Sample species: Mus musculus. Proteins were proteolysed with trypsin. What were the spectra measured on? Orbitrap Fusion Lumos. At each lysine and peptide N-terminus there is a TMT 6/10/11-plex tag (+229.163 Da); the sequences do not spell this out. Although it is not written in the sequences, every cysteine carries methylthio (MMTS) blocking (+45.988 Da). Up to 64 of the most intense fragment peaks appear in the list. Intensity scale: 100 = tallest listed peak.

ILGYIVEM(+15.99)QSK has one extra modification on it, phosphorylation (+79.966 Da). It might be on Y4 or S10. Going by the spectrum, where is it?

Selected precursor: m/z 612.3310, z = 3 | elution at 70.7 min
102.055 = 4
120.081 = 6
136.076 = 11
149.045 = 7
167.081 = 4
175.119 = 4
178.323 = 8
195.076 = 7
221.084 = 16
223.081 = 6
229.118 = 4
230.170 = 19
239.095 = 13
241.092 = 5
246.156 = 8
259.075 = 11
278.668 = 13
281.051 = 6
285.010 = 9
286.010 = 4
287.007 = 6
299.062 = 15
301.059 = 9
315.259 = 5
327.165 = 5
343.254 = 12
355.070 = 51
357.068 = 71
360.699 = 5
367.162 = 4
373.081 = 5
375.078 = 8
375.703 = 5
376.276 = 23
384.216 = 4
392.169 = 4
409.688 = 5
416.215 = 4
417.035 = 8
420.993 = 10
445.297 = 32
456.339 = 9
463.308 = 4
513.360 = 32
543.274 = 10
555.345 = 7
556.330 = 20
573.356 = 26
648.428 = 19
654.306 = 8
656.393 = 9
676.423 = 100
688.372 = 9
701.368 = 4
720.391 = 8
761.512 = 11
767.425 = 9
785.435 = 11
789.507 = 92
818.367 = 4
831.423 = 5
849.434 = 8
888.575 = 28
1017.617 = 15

Looking at b4 at 676.423, b5 at 789.507 and b6 at 888.575, the match is with S10, not with Y4. The answer is S10, corresponding to ILGYIVEM(+15.99)QS(+79.97)K.

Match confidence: almost certain, 99%
Fragment ions: {"676.42": "b4", "789.51": "b5", "513.36": "b3", "445.30": "y2-H3PO4", "888.58": "b6", "573.36": "y3-H3PO4", "376.28": "y1", "648.43": "a4", "230.17": "cleaved tag", "1017.62": "b7", "343.25": "b1", "761.51": "a5", "136.08": "immonium Y", "543.27": "y2", "456.34": "b2", "654.31": "y3-NH3", "720.39": "y4-H3PO4", "849.43": "y5-H3PO4", "360.70": "y4-H3PO4^2", "409.69": "y4^2", "315.26": "a1", "327.17": "y3-H2O^2", "229.12": "int VE", "102.06": "immonium E", "818.37": "y4"}